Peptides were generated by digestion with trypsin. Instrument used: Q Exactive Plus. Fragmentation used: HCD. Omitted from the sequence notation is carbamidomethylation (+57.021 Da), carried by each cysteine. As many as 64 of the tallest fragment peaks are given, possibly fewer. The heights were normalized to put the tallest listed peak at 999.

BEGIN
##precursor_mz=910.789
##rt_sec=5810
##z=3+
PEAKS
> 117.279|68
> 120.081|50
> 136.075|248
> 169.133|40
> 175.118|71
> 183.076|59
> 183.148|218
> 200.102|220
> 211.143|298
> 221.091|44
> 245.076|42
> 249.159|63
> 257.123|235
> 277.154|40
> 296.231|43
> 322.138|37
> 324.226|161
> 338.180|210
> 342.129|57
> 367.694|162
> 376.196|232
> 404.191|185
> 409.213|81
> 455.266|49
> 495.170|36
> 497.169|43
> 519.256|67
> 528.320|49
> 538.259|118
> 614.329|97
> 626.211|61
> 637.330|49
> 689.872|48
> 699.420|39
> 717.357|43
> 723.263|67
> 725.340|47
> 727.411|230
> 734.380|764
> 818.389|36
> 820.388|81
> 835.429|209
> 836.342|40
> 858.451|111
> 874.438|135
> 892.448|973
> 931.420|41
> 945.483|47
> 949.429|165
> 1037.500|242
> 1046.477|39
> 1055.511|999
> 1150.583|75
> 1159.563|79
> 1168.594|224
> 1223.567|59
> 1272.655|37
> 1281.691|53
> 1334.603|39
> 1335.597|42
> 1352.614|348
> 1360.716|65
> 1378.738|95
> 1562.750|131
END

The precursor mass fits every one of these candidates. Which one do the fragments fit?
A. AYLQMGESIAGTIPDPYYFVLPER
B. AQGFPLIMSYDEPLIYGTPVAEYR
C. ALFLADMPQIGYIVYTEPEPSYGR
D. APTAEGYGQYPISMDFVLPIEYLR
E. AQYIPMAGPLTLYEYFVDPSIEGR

Answer: B
The number of matched b and y ions is 1 for A, 22 for B, 1 for C, 2 for D and 2 for E.

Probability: 0.99
What each peak is: 175.118 (y1 +R); 338.180 (y2 +Y); 538.259 (y4 +AE); 637.330 (y5 +V); 734.380 (y6 +P); 367.694 (y6(2+)); 835.429 (y7 +T); 892.448 (y8 +G); 1055.511 (y9 +Y); 1168.594 (y10 +I); 1378.738 (y12 +PL); 689.872 (y12(2+)); 200.102 (b2 +AQ); 257.123 (b3 +G); 404.191 (b4 +F); 614.329 (b6 +PL); 727.411 (b7 +I); 858.451 (b8 +M); 945.483 (b9 +S); 1223.567 (b11 +YD); 1352.614 (b12 +E); 1562.750 (b14 +PL); 717.357 (y6-17); 409.213 (y7-18(2+)); 874.438 (y8-18); 1037.500 (y9-18); 519.256 (y9-18(2+)); 1150.583 (y10-18); 1360.716 (y12-18); 183.076 (b2-17); 1334.603 (b12-18); 1335.597 (b12-17); 376.196 (a4); 699.420 (a7); 183.148 (PL-28 internal); 211.143 (PL internal); 221.091 (YG internal); 245.076 (DE internal); 249.159 (IY-28 internal); 277.154 (IY internal); 322.138 (YGT internal); 324.226 (PLI internal); 342.129 (DEP internal); 455.266 (PLIM internal); 495.170 (SYDE internal); 497.169 (MSYD internal); 120.081 (imm(F)); 136.075 (imm(Y))